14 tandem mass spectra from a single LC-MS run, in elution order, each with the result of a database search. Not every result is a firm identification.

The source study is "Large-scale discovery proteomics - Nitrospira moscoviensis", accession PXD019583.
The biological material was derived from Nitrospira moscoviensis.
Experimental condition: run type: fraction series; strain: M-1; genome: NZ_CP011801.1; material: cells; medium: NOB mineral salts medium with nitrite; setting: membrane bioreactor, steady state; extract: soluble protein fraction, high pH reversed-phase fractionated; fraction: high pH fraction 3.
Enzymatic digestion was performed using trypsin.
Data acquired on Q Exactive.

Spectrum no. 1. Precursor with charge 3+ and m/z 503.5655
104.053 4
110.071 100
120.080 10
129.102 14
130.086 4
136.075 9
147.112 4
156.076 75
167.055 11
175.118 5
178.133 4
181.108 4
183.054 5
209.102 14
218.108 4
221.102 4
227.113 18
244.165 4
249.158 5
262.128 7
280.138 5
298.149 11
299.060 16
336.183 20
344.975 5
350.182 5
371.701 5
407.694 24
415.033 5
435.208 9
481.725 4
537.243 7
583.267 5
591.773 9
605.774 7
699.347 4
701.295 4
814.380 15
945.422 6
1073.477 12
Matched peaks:
m/z 156.076: y1 +H
m/z 227.113: y2 +A
m/z 298.149: y3 +A
m/z 435.208: y4 +H
m/z 218.108: y4++
m/z 699.347: b5
m/z 350.182: b5++
m/z 814.380: b6 +D
m/z 407.694: b6++
m/z 945.422: b7 +M
m/z 1073.477: b8 +Q
m/z 537.243: b8++
m/z 605.774: b9++ +H
m/z 209.102: y2-H2O
m/z 280.138: y3-H2O
m/z 249.158: a2
m/z 104.053: imm. M
m/z 110.071: imm. H
m/z 136.075: imm. Y
Ranked matches: {"LYREHDMQHAAH isolated at M+1": "99%"}

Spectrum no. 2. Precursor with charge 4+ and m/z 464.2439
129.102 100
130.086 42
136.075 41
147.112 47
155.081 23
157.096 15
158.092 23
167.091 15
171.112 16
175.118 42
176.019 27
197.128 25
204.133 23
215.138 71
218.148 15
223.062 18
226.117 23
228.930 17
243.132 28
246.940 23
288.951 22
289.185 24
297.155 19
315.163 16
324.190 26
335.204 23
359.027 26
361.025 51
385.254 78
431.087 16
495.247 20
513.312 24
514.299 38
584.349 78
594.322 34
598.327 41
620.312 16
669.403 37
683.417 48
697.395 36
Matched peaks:
m/z 147.112: y1 +K
m/z 218.148: y2 +A
m/z 289.185: y3 +A
m/z 514.299: y5 +PQ
m/z 129.102: y1-H2O
m/z 130.086: y1-NH3
Ranked matches: {"[Carbamidomethyl]-TPGVGEHQLHINPQAAK": "30%", "another sequence or form": "70%"}

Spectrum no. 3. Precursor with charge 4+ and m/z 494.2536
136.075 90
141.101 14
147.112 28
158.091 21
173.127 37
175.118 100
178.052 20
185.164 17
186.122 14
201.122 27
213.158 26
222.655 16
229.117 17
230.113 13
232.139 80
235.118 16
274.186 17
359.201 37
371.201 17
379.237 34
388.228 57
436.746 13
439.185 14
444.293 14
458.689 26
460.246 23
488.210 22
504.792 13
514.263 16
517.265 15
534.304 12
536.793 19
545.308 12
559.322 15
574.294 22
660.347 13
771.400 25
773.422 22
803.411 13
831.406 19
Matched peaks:
m/z 175.118: y1 +R
m/z 274.186: y2 +V
m/z 388.228: y3 +N
m/z 517.265: y4 +E
m/z 574.294: y5 +G
m/z 514.263: b4
m/z 831.406: b7 +M[Oxidation]GI
m/z 536.793: b9++ +KL
m/z 158.091: y1-NH3
m/z 371.201: y3-NH3
m/z 803.411: a7
Ranked matches: {"VREEM[Oxidation]GIKLPDNGENVR isolated at M+2": "98%"}

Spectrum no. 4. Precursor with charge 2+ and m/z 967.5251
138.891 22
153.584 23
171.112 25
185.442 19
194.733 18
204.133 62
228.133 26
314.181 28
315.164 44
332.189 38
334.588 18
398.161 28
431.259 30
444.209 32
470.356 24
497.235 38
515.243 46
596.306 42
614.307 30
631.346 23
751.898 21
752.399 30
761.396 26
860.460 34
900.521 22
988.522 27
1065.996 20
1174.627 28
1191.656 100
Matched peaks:
m/z 204.133: y2 +GK
m/z 332.189: y3 +Q
m/z 431.259: y4 +V
m/z 171.112: b2 +VA
m/z 228.133: b3 +G
m/z 515.243: b6 +TAD
m/z 614.307: b7 +V
m/z 751.898: b16++
m/z 314.181: y3-H2O
m/z 315.164: y3-NH3
m/z 1174.627: y12-NH3
m/z 497.235: b6-H2O
m/z 596.306: b7-H2O
m/z 752.399: b16++ M+1
Ranked matches: {"VAGTADVKPGHGIVAEVQGK isolated at M+1": "99%"}

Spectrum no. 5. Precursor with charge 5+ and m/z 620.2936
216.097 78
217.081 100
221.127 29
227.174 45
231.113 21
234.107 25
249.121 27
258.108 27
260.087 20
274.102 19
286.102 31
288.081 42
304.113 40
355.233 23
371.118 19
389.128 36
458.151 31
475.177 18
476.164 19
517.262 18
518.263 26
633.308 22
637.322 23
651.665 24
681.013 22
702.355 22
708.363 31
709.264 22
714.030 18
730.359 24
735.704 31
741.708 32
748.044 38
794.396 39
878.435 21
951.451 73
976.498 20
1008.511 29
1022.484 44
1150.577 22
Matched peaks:
m/z 234.107: y2 +QS
m/z 709.264: y7
m/z 227.174: b2 +LI
m/z 355.233: b3 +Q
m/z 951.451: b9
m/z 1022.484: b10 +A
m/z 1150.577: b11 +K
m/z 633.308: b12++ +N[Deamidated]
m/z 794.396: b15++ +GHK
m/z 878.435: b17++ +PA
m/z 976.498: b19++ +PV
m/z 714.030: b21+++ +ST
m/z 216.097: y2-H2O
m/z 217.081: y2-NH3
m/z 304.113: y3-NH3
m/z 475.177: y5-H2O
m/z 476.164: y5-NH3
m/z 221.127: int TF-CO
m/z 231.113: int TF-H2O
m/z 249.121: int TF
m/z 258.108: int QE
m/z 260.087: int GDS
m/z 274.102: int ASD
m/z 288.081: int DGD
m/z 389.128: int TDGD
Ranked matches: {"LIQEHGASDAKN[Deamidated]GHKPAPVSTTFTDGDSQS isolated at M+1": "90%"}

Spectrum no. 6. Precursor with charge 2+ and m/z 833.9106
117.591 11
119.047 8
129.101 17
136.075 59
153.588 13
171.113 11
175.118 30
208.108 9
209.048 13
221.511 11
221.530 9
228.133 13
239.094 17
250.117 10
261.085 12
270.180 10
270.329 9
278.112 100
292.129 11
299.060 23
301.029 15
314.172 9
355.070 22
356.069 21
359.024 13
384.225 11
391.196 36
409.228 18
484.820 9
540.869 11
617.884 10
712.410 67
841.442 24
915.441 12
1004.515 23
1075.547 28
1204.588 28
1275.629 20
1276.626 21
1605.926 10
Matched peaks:
m/z 175.118: y1 +R
m/z 712.410: y6
m/z 841.442: y7 +E
m/z 1004.515: y8 +Y
m/z 1075.547: y9 +A
m/z 1204.588: y10 +E
m/z 1275.629: y11 +A
m/z 278.112: b2 +YN
m/z 391.196: b3 +L
m/z 261.085: b2-NH3
m/z 250.117: a2
m/z 228.133: int NL
m/z 314.172: int LAE
m/z 136.075: imm. Y
m/z 1276.626: y11 M+1
Ranked matches: {"YNLAEAYEPTNPKR isolated at M+1": "99%"}

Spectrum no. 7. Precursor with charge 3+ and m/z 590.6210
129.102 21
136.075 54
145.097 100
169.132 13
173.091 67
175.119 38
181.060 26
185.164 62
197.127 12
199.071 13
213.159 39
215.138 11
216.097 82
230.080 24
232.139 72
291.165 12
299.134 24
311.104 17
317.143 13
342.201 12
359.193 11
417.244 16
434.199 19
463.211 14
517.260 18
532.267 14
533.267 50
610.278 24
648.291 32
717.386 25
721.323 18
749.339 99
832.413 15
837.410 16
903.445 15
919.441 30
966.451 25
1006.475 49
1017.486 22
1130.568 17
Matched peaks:
m/z 175.119: y1 +R
m/z 417.244: y3 +LE
m/z 532.267: y4 +D
m/z 717.386: y6 +GK
m/z 359.193: y6++
m/z 832.413: y7 +D
m/z 903.445: y8 +A
m/z 1017.486: y9 +N
m/z 1130.568: y10 +I
m/z 216.097: b2 +SQ
m/z 199.071: b2-NH3
m/z 919.441: b8-H2O
m/z 610.278: b11-H2O++
m/z 136.075: imm. Y
m/z 533.267: y4 M+1
Ranked matches: {"SQIYM[Oxidation]INADGKDLER isolated at M+1": "99%"}

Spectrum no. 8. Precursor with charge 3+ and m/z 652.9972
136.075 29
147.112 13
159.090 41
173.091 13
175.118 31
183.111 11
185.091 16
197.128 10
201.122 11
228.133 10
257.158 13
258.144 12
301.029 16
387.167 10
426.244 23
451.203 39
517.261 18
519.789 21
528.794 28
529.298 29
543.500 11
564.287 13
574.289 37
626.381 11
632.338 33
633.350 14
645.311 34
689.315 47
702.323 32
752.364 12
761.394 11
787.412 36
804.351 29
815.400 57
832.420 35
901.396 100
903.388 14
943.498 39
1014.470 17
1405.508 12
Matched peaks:
m/z 175.118: y1 +R
m/z 517.261: y4 +ENV
m/z 574.289: y5 +G
m/z 689.315: y6 +N[Deamidated]
m/z 804.351: y7 +D
m/z 901.396: y8 +P
m/z 451.203: y8++
m/z 1014.470: y9 +L
m/z 645.311: b5
m/z 702.323: b6 +G
m/z 815.400: b7 +I
m/z 943.498: b8 +K
m/z 528.794: b9++ +L
m/z 257.158: y2-NH3
m/z 519.789: b9-H2O++
m/z 787.412: a7
m/z 529.298: b9++ M+1
Ranked matches: {"VREEMGIKLPDN[Deamidated]GENVR": "99%"}

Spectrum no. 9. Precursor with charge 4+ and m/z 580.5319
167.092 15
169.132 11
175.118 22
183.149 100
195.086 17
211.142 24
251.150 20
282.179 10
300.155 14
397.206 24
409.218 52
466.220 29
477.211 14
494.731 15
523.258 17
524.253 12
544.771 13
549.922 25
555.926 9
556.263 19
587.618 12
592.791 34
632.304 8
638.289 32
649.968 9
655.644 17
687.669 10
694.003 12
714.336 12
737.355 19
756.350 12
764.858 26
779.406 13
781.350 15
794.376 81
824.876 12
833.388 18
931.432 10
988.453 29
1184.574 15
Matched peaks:
m/z 175.118: y1 +R
m/z 409.218: y3 +SF
m/z 638.289: y5 +NN[Deamidated]
m/z 737.355: y6 +V
m/z 794.376: y7 +G
m/z 931.432: y8 +H
m/z 466.220: y8++
m/z 988.453: y9 +G
m/z 494.731: y9++
m/z 1184.574: y11 +PV
m/z 592.791: y11++
m/z 714.336: y13++ +NE
m/z 764.858: y14++ +T
m/z 833.388: y15++ +H
m/z 555.926: y15+++
m/z 655.644: y18+++ +ADI
m/z 756.350: y14-NH3++
m/z 824.876: y15-NH3++
m/z 167.092: int GH-CO
m/z 183.149: int PI-CO
m/z 195.086: int GH
m/z 211.142: int PI
m/z 251.150: int IH
m/z 282.179: int PIA
m/z 300.155: int IAD
m/z 397.206: int PIAD
Ranked matches: {"SGPIADIHTNEPVGHGVNN[Deamidated]SFR": "60%", "SGPIADIHTNEPVGHGVN[Deamidated]NSFR": "40%"}

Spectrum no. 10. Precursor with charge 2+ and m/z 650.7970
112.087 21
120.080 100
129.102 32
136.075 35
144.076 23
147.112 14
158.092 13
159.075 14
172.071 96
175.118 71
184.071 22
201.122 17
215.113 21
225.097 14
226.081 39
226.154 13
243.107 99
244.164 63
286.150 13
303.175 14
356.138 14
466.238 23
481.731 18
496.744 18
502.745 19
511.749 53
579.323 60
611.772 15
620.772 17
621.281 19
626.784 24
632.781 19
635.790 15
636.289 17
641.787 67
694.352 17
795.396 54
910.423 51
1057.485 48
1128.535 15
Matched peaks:
m/z 175.118: y1 +R
m/z 303.175: y2 +Q
m/z 466.238: y3 +Y
m/z 579.323: y4 +L
m/z 694.352: y5 +D
m/z 795.396: y6 +T
m/z 910.423: y7 +D
m/z 1057.485: y8 +F
m/z 1128.535: y9 +A
m/z 172.071: b2 +NG
m/z 243.107: b3 +A
m/z 158.092: y1-NH3
m/z 286.150: y2-NH3
m/z 225.097: b3-H2O
m/z 226.081: b3-NH3
m/z 144.076: a2
m/z 215.113: a3
m/z 641.787: precursor-NH3++
m/z 112.087: imm. R-NH3
m/z 120.080: imm. F
m/z 136.075: imm. Y
Ranked matches: {"NGAFDTDLYQR isolated at M+1": "90%"}

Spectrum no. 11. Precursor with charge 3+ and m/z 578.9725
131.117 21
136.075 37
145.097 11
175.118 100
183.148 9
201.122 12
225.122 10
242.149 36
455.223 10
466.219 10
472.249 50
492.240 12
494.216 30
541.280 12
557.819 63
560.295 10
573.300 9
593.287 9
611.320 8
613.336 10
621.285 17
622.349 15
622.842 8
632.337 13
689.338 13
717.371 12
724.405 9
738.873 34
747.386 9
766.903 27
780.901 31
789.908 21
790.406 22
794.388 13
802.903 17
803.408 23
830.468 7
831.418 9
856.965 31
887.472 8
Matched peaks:
m/z 175.118: y1 +R
m/z 472.249: y4 +PAE
m/z 557.819: y9++
m/z 747.386: y12++ +VE[Cation:Na]E
m/z 541.280: y13+++ +Q
m/z 242.149: b2 +IQ
m/z 492.240: b4 +VE[Cation:Na]
m/z 621.285: b5 +E
m/z 831.418: b7 +PI
m/z 632.337: b10++ +YIR
m/z 780.901: b13++ +PAE
m/z 455.223: y4-NH3
m/z 611.320: y5-NH3
m/z 724.405: y6-NH3
m/z 887.472: y7-NH3
m/z 613.336: y10-H2O++
m/z 689.338: y11-NH3++
m/z 738.873: y12-NH3++
m/z 802.903: y13-NH3++
m/z 225.122: b2-NH3
m/z 593.287: a5
m/z 573.300: precursor-NH3+++
m/z 136.075: imm. Y
m/z 803.408: y13-NH3++ M+1
Ranked matches: {"IQVEEPIYIRPAER + a sodium ion in place of a proton (+21.982 Da) (site open)": "40%", "another sequence or form": "60%"}

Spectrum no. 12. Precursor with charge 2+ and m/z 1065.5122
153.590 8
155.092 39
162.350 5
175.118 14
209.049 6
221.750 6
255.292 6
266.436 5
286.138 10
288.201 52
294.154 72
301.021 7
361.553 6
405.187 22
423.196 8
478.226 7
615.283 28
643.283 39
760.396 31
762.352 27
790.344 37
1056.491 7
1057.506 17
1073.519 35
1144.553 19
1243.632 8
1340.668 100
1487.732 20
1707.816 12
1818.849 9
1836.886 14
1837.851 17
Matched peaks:
m/z 175.118: y1 +R
m/z 288.201: y2 +I
m/z 760.396: y6
m/z 1073.519: y9 +PTD
m/z 1144.553: y10 +A
m/z 1243.632: y11 +V
m/z 1340.668: y12 +P
m/z 1487.732: y13 +F
m/z 1707.816: y15 +GY
m/z 1836.886: y16 +E
m/z 294.154: b2 +[Formyl]-HK
m/z 423.196: b3 +E
m/z 643.283: b5 +GY
m/z 790.344: b6 +F
m/z 1057.506: b9 +PVA
m/z 1818.849: y16-H2O
m/z 405.187: b3-H2O
m/z 615.283: a5
m/z 762.352: a6
m/z 1056.491: precursor-H2O++
m/z 478.226: int KEGY
Ranked matches: {"[Formyl]-HKEGYFPVAPTDTQQDIR": "75%", "HK[Formyl]EGYFPVAPTDTQQDIR": "10%"}

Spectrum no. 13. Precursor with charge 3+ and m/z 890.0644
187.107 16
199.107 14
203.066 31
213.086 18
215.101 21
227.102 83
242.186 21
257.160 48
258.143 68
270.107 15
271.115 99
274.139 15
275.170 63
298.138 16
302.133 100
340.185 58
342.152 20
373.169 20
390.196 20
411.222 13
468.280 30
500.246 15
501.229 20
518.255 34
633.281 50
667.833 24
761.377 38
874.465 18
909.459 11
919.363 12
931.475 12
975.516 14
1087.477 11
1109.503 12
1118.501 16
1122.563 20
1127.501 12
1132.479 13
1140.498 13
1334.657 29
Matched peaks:
m/z 275.170: y2 +QK
m/z 390.196: y3 +D
m/z 518.255: y4 +Q
m/z 633.281: y5 +D
m/z 761.377: y6 +K
m/z 874.465: y7 +L
m/z 975.516: y8 +T
m/z 1122.563: y9 +F
m/z 1334.657: y11 +PD
m/z 667.833: y11++
m/z 203.066: b2 +SD
m/z 302.133: b3 +V
m/z 373.169: b4 +A
m/z 257.160: y2-H2O
m/z 258.143: y2-NH3
m/z 500.246: y4-H2O
m/z 501.229: y4-NH3
m/z 274.139: a3
m/z 187.107: int DV-CO
m/z 213.086: int PD
m/z 215.101: int DV
m/z 242.186: int IK
m/z 270.107: int PGD
Ranked matches: {"SDVAPEIKPGDTAPDFTLKDQDQK + an iron(III) ion in place of three protons (+52.911 Da) (site open)": "90%"}

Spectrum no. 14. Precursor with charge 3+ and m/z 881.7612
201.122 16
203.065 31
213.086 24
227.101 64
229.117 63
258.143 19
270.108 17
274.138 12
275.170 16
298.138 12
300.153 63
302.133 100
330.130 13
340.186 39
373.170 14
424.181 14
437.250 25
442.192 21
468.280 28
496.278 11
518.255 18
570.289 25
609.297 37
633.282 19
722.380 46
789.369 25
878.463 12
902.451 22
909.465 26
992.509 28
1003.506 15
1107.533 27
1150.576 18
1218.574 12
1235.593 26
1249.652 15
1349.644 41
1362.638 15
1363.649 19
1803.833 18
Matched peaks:
m/z 275.170: y2 +QK
m/z 518.255: y4 +QD
m/z 633.282: y5 +D
m/z 789.369: y6 +K[Formyl]
m/z 902.451: y7 +L
m/z 1003.506: y8 +T
m/z 1150.576: y9 +F
m/z 1362.638: y11 +PD
m/z 1803.833: y16
m/z 203.065: b2 +SD
m/z 302.133: b3 +V
m/z 373.170: b4 +A
m/z 258.143: y2-NH3
m/z 274.138: a3
m/z 270.108: int PGD
m/z 298.138: int APE
m/z 340.186: int PEI
m/z 442.192: int PGDTA
m/z 468.280: int PEIK
m/z 1363.649: y11 M+1
Ranked matches: {"SDVAPEIKPGDTAPDFTLK[Formyl]DQDQK": "90%"}